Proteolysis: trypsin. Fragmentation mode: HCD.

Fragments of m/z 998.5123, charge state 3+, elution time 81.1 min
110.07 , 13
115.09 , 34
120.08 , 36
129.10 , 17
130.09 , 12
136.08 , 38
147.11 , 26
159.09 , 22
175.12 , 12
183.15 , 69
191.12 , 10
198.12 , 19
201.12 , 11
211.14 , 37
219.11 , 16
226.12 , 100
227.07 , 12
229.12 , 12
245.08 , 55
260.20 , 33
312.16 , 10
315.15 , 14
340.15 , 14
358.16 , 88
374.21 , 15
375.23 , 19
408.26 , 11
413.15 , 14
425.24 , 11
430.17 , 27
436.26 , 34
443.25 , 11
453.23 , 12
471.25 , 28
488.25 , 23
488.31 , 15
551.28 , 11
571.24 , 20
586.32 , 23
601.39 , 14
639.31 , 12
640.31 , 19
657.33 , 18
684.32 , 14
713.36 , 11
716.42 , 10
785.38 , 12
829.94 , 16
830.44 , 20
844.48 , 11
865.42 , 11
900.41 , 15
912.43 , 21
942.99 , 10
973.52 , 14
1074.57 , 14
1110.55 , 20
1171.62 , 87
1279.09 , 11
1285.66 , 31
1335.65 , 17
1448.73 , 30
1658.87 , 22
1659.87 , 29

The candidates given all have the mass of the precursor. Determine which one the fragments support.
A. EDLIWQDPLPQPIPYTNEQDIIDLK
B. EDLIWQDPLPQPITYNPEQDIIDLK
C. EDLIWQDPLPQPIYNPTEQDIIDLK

C; EDLIWQDPLPQPIYNPTEQDIIDLK. A count of matched b and y ions gives 19 for A, 19 for B and 22 for C.

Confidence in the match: 99%
Assignments: 129.10: y1-H2O, 130.09: y1-NH3, 136.08: Imm-Y, 147.11: y1, 159.09: Imm-W, 183.15: int(PL-CO), 198.12: int(PQ-CO), 201.12: int(DL-CO), 211.14: int(PL), 226.12: int(PQ), 227.07: b2-H2O, 229.12: int(DL), 245.08: b2, 260.20: y2, 315.15: int(WQ), 340.15: b3-H2O, 358.16: b3, 374.21: int(PIY), 375.23: y3, 430.17: int(WQD), 436.26: int(PLPQ), 453.23: b4-H2O, 471.25: b4, 488.25: int(PIYN), 488.31: y4, 571.24: int(PTEQD), 586.32: y10 2+, 601.39: y5, 639.31: b5-H2O, 657.33: b5, 684.32: int(PTEQDI), 713.36: int(PQPIYN), 716.42: y6, 785.38: b6, 829.94: y14 2+, 830.44: y14 2+ isotope, 844.48: y7, 900.41: b7, 973.52: y8, 1074.57: y9, 1110.55: b9, 1171.62: y10, 1285.66: y11, 1448.73: y12, 1658.87: y14, 1659.87: y14 isotope